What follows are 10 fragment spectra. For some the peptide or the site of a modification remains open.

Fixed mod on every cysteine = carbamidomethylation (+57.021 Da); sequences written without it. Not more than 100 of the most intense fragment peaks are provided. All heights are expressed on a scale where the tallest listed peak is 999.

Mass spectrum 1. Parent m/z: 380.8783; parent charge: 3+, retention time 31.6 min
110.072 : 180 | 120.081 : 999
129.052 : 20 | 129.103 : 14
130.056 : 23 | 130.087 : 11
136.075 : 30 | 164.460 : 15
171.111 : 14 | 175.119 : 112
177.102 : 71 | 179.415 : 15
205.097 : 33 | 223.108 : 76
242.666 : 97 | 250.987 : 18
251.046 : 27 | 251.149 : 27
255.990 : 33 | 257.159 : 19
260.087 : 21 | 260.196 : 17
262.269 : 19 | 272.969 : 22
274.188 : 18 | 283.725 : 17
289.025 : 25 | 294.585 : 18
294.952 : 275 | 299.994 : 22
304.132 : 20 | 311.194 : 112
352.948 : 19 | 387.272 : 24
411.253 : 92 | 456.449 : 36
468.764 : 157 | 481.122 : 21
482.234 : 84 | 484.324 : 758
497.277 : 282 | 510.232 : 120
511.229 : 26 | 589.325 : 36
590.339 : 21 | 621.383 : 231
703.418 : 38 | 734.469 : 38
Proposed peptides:
- FGN[Deamidated]SLHPIVR - firm
Theoretical neutral mass: 1139.6087 Da
Ion assignments: 175.119 is y1; 274.188 is y2; 387.272 is y3; 484.324 is y4; 242.666 is y4++; 621.383 is y5; 311.194 is y5++; 734.469 is y6; 411.253 is y7++; 468.764 is y8++; 497.277 is y9++; 205.097 is b2; 257.159 is y2-NH3; 177.102 is a2; 251.149 is internal-LH; 260.087 is internal-GN[Deamidated]S; 110.072 is Imm-H; 120.081 is Imm-F

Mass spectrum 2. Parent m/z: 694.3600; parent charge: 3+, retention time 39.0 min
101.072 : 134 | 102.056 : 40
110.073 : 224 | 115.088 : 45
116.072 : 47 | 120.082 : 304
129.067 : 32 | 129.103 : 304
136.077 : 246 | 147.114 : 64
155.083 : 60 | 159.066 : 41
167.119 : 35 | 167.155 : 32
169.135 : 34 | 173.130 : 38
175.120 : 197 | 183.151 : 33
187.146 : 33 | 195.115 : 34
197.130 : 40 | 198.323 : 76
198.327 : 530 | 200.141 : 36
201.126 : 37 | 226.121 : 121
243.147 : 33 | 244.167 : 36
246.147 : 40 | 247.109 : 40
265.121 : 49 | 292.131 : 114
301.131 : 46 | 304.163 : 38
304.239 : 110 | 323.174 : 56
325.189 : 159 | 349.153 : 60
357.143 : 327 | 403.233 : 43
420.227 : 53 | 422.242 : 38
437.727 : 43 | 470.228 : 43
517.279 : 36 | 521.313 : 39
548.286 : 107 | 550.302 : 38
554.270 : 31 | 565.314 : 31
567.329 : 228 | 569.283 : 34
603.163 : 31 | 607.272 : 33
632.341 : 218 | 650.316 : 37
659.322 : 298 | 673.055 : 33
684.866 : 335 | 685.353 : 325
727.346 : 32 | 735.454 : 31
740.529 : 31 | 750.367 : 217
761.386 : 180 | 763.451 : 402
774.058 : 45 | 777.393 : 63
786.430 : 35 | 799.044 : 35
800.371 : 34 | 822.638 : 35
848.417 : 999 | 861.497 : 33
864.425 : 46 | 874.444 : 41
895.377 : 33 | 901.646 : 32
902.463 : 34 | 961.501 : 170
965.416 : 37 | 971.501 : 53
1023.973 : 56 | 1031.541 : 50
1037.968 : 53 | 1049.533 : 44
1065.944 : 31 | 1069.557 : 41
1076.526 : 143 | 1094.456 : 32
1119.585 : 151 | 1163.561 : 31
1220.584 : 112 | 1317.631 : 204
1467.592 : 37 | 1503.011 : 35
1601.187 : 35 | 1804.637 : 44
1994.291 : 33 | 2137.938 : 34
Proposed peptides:
- NKPQVPVPGSDISETQVER at M+1 - good
Theoretical neutral mass: 2079.0596 Da
Ion assignments: 175.120 is y1; 304.163 is y2; 403.233 is y3; 632.341 is y5; 761.386 is y6; 848.417 is y7; 961.501 is y8; 1076.526 is y9; 1163.561 is y10; 1220.584 is y11; 1317.631 is y12; 659.322 is y12++; 243.147 is b2; 567.329 is b5; 763.451 is b7; 1119.585 is b11; 650.316 is y12-H2O++; 226.121 is b2-NH3; 323.174 is b3-NH3; 550.302 is b5-NH3; 422.242 is b8-NH3++; 735.454 is a7; 325.189 is internal-PQV; 357.143 is internal-PGSD; 470.228 is internal-PGSDI; 521.313 is internal-PQVPV; 101.072 is Imm-Q; 102.056 is Imm-E

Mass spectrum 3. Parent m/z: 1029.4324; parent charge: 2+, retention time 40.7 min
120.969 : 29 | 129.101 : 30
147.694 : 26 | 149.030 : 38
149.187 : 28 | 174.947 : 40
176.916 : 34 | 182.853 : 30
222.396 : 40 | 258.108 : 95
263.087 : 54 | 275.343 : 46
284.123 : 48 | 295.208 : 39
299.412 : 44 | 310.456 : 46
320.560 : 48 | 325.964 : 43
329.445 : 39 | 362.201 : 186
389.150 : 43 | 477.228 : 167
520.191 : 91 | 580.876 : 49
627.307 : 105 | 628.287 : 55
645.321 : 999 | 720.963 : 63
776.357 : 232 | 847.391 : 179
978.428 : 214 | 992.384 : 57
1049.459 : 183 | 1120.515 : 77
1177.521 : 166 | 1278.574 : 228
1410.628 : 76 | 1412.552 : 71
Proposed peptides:
- MMQEQMTGAAMAMPADTNK at M+1 - fair
- MMQEQ[Deamidated]MTGAAMAMPADTNK - speculative
Deamidation and a 13C precursor both add about 1 Da.
Ion assignments (first sequence): 362.201 is y3; 477.228 is y4; 645.321 is y6; 776.357 is y7; 847.391 is y8; 978.428 is y9; 1049.459 is y10; 1120.515 is y11; 1177.521 is y12; 1278.574 is y13; 263.087 is b2; 520.191 is b4; 1412.552 is b13; 129.101 is y1-H2O; 627.307 is y6-H2O; 628.287 is y6-NH3; 258.108 is internal-QE; 284.123 is internal-PAD; 389.150 is internal-MQE

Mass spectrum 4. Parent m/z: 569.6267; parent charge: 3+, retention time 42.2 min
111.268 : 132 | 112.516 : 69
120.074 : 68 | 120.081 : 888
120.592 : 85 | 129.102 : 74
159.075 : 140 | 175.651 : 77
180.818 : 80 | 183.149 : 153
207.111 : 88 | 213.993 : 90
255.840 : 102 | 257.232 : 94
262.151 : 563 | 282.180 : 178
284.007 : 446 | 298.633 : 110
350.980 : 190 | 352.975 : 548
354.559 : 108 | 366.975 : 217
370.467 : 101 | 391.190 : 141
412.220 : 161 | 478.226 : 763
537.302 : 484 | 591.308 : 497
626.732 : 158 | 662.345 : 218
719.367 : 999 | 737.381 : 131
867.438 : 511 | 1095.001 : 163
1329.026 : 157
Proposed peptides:
- PLASVSAQSFGALSESR - good
Theoretical neutral mass: 1705.8635 Da
Ion assignments: 262.151 is y2; 391.190 is y3; 478.226 is y4; 591.308 is y5; 662.345 is y6; 719.367 is y7; 282.180 is b3; 537.302 is b6-H2O; 737.381 is b8-NH3; 183.149 is a2; 159.075 is internal-AS; 120.081 is Imm-F

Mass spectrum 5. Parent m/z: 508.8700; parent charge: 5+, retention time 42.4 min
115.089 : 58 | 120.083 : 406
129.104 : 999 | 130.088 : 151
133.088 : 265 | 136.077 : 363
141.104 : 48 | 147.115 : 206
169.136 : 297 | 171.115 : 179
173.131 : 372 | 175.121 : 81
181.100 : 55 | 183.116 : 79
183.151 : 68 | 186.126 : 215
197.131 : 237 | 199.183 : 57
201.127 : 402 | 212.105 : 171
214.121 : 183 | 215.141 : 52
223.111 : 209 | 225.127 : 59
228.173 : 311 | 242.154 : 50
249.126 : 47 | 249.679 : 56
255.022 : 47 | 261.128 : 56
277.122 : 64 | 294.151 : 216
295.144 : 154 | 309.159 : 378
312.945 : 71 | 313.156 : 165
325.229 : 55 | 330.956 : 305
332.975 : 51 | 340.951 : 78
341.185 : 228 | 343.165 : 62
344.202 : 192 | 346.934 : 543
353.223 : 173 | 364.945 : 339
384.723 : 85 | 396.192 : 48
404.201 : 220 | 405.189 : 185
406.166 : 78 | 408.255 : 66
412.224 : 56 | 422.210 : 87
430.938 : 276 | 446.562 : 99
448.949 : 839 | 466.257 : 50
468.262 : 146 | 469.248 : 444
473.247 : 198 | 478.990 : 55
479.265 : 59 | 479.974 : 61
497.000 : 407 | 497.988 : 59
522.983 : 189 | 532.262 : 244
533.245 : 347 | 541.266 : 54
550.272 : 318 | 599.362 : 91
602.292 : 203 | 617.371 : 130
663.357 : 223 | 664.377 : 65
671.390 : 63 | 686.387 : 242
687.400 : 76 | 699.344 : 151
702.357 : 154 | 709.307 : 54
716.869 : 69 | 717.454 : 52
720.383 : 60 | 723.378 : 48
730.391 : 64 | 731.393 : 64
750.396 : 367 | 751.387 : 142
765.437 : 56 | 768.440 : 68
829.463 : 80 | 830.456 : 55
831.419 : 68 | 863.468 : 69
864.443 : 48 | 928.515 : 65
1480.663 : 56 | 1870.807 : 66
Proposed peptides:
- VKPVFEEPPNPTNVEISLQQM[Oxidation]K - good
Theoretical neutral mass: 2539.2992 Da
Ion assignments: 147.115 is y1; 294.151 is y2; 422.210 is y3; 550.272 is y4; 663.357 is y5; 750.396 is y6; 863.468 is y7; 228.173 is b2; 325.229 is b3; 829.463 is b7; 129.104 is y1-H2O; 130.088 is y1-NH3; 277.122 is y2-NH3; 404.201 is y3-H2O; 405.189 is y3-NH3; 532.262 is y4-H2O; 533.245 is y4-NH3; 599.362 is y5-CH4SO; 686.387 is y6-CH4SO; 928.515 is y8-CH4SO; 716.869 is b13-NH3++; 120.083 is Imm-F

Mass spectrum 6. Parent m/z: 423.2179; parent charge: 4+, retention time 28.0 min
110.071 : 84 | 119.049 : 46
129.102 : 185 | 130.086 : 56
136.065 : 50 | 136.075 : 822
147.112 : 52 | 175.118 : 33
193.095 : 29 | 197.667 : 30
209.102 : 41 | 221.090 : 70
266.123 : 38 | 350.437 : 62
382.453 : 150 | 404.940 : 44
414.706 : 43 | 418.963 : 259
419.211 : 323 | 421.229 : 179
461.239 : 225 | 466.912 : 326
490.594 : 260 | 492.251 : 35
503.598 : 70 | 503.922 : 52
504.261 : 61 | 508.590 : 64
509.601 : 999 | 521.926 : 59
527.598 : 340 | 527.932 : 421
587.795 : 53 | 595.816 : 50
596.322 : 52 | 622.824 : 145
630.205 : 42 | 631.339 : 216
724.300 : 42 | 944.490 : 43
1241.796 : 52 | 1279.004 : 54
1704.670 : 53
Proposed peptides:
- YGAHASLRYNPRER - good
Theoretical neutral mass: 1688.8495 Da
Ion assignments: 175.118 is y1; 595.816 is y9++; 631.339 is y10++; 421.229 is y10+++; 466.912 is y11+++; 350.437 is y11++++; 490.594 is y12+++; 509.601 is y13+++; 382.453 is y13++++; 221.090 is b2; 622.824 is y10-NH3++; 193.095 is a2; 418.963 is precursor-NH3++++; 209.102 is internal-AH; 266.123 is internal-GAH; 110.071 is Imm-H; 136.075 is Imm-Y; 419.211 is precursor-NH3++++ isotope; 596.322 is y9++ isotope

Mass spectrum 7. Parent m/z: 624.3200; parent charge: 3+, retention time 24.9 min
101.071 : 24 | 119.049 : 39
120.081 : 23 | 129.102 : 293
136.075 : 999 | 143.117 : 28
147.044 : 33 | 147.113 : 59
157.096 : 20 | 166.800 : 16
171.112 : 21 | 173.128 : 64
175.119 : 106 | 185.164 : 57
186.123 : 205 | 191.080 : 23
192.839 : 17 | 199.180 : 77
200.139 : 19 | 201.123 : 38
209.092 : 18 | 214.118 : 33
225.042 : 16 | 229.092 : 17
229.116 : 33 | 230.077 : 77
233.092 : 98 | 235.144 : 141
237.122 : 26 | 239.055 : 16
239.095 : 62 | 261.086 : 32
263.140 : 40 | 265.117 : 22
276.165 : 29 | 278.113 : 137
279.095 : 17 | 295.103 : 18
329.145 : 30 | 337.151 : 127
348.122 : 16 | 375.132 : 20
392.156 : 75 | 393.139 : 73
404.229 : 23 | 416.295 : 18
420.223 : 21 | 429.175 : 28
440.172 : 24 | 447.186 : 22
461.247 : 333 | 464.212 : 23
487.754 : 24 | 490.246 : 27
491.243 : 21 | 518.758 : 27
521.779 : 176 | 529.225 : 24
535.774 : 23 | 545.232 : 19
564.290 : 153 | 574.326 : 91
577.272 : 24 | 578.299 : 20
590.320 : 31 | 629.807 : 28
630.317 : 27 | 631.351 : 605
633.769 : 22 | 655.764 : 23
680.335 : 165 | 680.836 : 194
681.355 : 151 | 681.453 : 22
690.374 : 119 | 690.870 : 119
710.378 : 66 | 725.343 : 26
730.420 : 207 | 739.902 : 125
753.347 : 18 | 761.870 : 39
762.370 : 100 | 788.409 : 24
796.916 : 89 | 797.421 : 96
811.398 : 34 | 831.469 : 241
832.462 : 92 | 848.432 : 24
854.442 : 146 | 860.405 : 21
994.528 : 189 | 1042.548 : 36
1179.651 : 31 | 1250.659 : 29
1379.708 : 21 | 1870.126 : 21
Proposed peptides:
- YNNVEAGKYTVGLGQTR at M+1 - good
Theoretical neutral mass: 1868.9381 Da
Ion assignments: 175.119 is y1; 276.165 is y2; 404.229 is y3; 461.247 is y4; 574.326 is y5; 631.351 is y6; 730.420 is y7; 831.469 is y8; 994.528 is y9; 1179.651 is y11; 590.320 is y11++; 1379.708 is y13; 690.374 is y13++; 739.902 is y14++; 796.916 is y15++; 278.113 is b2; 392.156 is b3; 848.432 is b16++; 681.355 is y13-H2O++; 788.409 is y15-NH3++; 261.086 is b2-NH3; 375.132 is b3-NH3; 725.343 is b14-NH3++; 129.102 is internal-VG-CO; 143.117 is internal-GL-CO; 157.096 is internal-VG; 171.112 is internal-GL; 173.128 is internal-TV-CO; 186.123 is internal-GK; 201.123 is internal-TV; 214.118 is internal-NV; 229.092 is internal-NN; 229.116 is internal-VE; 237.122 is internal-YT-CO; 265.117 is internal-YT; 420.223 is internal-AGKY; 101.071 is Imm-Q; 136.075 is Imm-Y; 690.870 is y13++ isotope; 797.421 is y15++ isotope

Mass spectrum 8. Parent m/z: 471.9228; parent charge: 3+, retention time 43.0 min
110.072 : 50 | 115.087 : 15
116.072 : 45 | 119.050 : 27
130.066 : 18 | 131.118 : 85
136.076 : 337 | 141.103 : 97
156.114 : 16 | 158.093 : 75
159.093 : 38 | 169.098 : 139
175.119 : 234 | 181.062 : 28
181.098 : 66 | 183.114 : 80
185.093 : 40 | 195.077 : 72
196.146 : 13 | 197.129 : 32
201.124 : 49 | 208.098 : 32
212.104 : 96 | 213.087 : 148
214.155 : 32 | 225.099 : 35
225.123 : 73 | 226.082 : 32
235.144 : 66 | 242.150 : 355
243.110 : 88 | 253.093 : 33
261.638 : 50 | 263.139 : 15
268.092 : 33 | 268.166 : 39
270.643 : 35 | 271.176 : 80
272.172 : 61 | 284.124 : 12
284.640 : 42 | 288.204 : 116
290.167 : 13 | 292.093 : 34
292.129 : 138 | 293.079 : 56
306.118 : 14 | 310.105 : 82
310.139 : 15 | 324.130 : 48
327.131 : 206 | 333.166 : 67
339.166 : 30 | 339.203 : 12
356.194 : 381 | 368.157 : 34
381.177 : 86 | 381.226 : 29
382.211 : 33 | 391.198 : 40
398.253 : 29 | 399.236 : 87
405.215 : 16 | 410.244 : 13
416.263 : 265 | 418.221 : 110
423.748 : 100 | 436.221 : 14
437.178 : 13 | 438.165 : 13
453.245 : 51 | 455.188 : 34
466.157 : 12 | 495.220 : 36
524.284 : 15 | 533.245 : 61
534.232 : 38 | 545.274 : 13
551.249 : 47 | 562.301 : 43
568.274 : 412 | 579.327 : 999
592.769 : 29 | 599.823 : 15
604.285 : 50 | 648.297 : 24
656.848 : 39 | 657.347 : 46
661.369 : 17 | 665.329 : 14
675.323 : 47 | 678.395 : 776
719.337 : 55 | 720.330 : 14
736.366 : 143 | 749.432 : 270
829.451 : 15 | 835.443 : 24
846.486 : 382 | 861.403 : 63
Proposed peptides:
- IQNPDPAVYQLR - firm
Theoretical neutral mass: 1412.7412 Da
Ion assignments: 175.119 is y1; 288.204 is y2; 416.263 is y3; 579.327 is y4; 290.167 is y4++; 678.395 is y5; 749.432 is y6; 846.486 is y7; 423.748 is y7++; 242.150 is b2; 356.194 is b3; 453.245 is b4; 568.274 is b5; 665.329 is b6; 736.366 is b7; 158.093 is y1-NH3; 271.176 is y2-NH3; 398.253 is y3-H2O; 399.236 is y3-NH3; 562.301 is y4-NH3; 661.369 is y5-NH3; 225.123 is b2-NH3; 339.166 is b3-NH3; 436.221 is b4-NH3; 551.249 is b5-NH3; 648.297 is b6-NH3; 719.337 is b7-NH3; 214.155 is a2; 141.103 is internal-PA-CO; 169.098 is internal-PA; 185.093 is internal-PD-CO; 212.104 is internal-NP; 213.087 is internal-PD; 235.144 is internal-VY-CO; 243.110 is internal-QN; 263.139 is internal-VY; 268.166 is internal-PAV; 284.124 is internal-DPA; 292.129 is internal-YQ; 310.139 is internal-PDP; 327.131 is internal-NPD; 381.177 is internal-PDPA; 391.198 is internal-VYQ; 405.215 is internal-YQL; 455.188 is internal-QNPD; 136.076 is Imm-Y

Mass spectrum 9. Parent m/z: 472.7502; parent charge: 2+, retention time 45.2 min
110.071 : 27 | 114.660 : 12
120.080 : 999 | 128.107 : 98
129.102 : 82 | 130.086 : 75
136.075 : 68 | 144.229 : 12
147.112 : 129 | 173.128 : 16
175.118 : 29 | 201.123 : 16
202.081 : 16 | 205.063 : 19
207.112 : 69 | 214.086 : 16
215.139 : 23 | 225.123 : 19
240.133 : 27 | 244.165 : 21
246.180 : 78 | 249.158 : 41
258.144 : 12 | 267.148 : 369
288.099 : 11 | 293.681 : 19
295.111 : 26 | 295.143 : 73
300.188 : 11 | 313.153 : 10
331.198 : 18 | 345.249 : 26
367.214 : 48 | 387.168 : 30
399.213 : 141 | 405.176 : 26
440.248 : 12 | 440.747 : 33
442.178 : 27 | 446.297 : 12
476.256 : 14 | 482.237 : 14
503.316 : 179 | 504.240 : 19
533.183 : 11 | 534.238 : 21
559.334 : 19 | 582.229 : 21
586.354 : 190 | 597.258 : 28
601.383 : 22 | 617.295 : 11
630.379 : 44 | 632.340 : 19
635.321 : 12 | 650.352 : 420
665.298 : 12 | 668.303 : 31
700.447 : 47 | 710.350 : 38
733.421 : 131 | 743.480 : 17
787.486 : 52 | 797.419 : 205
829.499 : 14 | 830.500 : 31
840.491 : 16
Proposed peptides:
- FFM[Oxidation]GTVVK - firm
Theoretical neutral mass: 943.4837 Da
Ion assignments: 147.112 is y1; 246.180 is y2; 345.249 is y3; 446.297 is y4; 503.316 is y5; 650.352 is y6; 797.419 is y7; 399.213 is y7++; 295.143 is b2; 442.178 is b3; 129.102 is y1-H2O; 130.086 is y1-NH3; 215.139 is y4-NH3++; 586.354 is y6-CH4SO; 632.340 is y6-H2O; 733.421 is y7-CH4SO; 367.214 is y7-CH4SO++; 635.321 is b6-CH4SO; 267.148 is a2; 440.747 is precursor-CH4SO++; 173.128 is internal-TV-CO; 201.123 is internal-TV; 205.063 is internal-M[Oxidation]G; 240.133 is internal-GTV-H2O; 258.144 is internal-GTV; 295.111 is internal-FM[Oxidation]; 405.176 is internal-M[Oxidation]GTV; 120.080 is Imm-F

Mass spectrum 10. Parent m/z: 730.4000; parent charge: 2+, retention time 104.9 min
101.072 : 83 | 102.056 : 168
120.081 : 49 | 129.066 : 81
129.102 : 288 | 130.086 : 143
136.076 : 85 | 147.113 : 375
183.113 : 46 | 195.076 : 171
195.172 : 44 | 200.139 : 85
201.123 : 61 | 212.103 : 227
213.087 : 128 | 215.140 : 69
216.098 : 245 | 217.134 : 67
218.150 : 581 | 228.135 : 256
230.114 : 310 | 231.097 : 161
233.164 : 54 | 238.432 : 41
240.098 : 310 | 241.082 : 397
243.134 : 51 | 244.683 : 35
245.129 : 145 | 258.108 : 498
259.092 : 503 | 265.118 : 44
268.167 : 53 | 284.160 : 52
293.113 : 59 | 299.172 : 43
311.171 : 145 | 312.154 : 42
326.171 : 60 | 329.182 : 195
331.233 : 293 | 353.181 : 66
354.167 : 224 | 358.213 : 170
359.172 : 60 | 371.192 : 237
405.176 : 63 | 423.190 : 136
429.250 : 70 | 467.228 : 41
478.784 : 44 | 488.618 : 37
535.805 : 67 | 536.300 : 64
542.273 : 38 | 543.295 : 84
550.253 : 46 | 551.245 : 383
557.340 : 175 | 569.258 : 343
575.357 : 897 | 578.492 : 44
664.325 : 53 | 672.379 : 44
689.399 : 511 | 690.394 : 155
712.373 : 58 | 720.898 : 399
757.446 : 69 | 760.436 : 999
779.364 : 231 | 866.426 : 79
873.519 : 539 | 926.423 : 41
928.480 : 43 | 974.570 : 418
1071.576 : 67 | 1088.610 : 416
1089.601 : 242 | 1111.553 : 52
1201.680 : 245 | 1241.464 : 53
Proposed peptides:
- QELNTLANPFLAK at M+1 - good
Theoretical neutral mass: 1457.7878 Da
Ion assignments: 147.113 is y1; 218.150 is y2; 331.233 is y3; 575.357 is y5; 689.399 is y6; 760.436 is y7; 873.519 is y8; 974.570 is y9; 1088.610 is y10; 258.108 is b2; 371.192 is b3; 129.102 is y1-H2O; 130.086 is y1-NH3; 200.139 is y2-H2O; 201.123 is y2-NH3; 672.379 is y6-NH3; 478.784 is y9-H2O++; 1071.576 is y10-NH3; 535.805 is y10-H2O++; 536.300 is y10-NH3++; 240.098 is b2-H2O; 241.082 is b2-NH3; 353.181 is b3-H2O; 354.167 is b3-NH3; 467.228 is b4-H2O; 569.258 is b5-NH3; 1111.553 is b10-NH3; 101.072 is a1; 230.114 is a2; 720.898 is precursor-H2O++; 212.103 is internal-NP; 215.140 is internal-TL; 216.098 is internal-NT; 217.134 is internal-PF-CO; 228.135 is internal-LN; 243.134 is internal-EL; 245.129 is internal-PF; 299.172 is internal-LAN; 311.171 is internal-LNT-H2O; 329.182 is internal-LNT; 358.213 is internal-PFL; 359.172 is internal-NPF; 429.250 is internal-PFLA; 102.056 is Imm-E; 120.081 is Imm-F

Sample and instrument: The sample originates from Homo sapiens. The digestion used trypsin. Fragmentation | HCD.